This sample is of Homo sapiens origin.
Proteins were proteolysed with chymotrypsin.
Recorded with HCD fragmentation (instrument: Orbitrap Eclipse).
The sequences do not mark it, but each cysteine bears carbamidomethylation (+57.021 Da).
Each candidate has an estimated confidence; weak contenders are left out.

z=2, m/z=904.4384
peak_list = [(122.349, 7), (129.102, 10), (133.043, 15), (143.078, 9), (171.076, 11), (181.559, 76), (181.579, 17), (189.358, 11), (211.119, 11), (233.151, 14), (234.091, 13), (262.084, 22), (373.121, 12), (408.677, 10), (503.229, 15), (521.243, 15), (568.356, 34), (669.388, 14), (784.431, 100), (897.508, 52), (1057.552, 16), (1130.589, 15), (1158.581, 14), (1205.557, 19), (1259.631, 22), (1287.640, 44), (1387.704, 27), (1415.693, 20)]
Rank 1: ARNLITDICTEQCTL
ID confidence: near certain, 99%
Modifications: only the fixed ones | Mass error: +1.0 ppm | Matched intensity: 64% | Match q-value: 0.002 | From protein: Nck-associated protein 1 (NCKAP1, Q9Y2A7) | Location: 610-624 | Species: Homo sapiens | Precursor neutral mass: 1806.862 Da | Residues whose order the peaks leave open: A1-I5, T6-D7, T14-L15
Fragment assignments: y2 (233.15) | y4 (521.24) | b5 (568.36) | b7 (784.43) | b8 (897.51) | b9 (1057.55) | b10 (1158.58) | b11 (1287.64) | b12 (1415.69) | y4-H2O (503.23) | b2-NH3 (211.12) | a12 (1387.70) | CT-CO internal (234.09) | CT internal (262.08) | imm. C(cam) (133.04)